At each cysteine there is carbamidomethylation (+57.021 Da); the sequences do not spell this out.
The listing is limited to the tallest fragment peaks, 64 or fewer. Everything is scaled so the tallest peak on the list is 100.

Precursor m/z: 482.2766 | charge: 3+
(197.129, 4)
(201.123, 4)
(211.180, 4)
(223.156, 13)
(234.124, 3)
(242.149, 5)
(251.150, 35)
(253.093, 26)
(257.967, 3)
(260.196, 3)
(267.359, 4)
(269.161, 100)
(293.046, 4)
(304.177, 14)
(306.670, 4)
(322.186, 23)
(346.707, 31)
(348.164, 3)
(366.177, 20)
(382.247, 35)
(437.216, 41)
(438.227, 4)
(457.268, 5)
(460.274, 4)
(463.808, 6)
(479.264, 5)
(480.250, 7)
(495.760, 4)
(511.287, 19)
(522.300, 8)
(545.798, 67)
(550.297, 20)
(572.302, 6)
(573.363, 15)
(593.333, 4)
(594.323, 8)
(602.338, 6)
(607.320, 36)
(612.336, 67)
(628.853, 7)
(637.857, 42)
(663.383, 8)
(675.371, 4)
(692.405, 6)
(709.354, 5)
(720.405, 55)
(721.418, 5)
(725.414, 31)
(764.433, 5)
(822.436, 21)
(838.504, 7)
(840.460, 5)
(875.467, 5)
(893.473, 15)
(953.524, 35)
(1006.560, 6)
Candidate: GLALHDILTEIHL - 0.99
Mods: none | Theoretical neutral mass: 1443.8086 Da | Precursor error: -0.4 ppm | Matched intensity: 74% | Backbone bonds with an ion: 10 of 12 | Protein's organism: Homo sapiens | Order taken from the database: G1-L2, H12-L13
Explained peaks: 242.149 b3+; 251.150 y2-H2O+; 253.093 int. HD; 269.161 y2+; 306.670 y5++; 322.186 int. ALH; 366.177 int. LHD; 382.247 y3+; 437.216 int. ALHD; 457.268 int. ILTE; 479.264 int. LHDI; 511.287 y4+; 545.798 y9++; 593.333 y10-H2O++; 594.323 y5-H2O+; 602.338 y10++; 607.320 b6+; 612.336 y5+; 628.853 y11-H2O++; 637.857 y11++; 692.405 a7+; 720.405 b7+; 725.414 y6+; 838.504 y7+; 953.524 y8+

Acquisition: The specimen is from Homo sapiens. Sample conditions: material: cell lysate tryptic digest; method: 1D RP UHPLC-MS/MS, 600 min gradient. Ion dissociation was performed by HCD.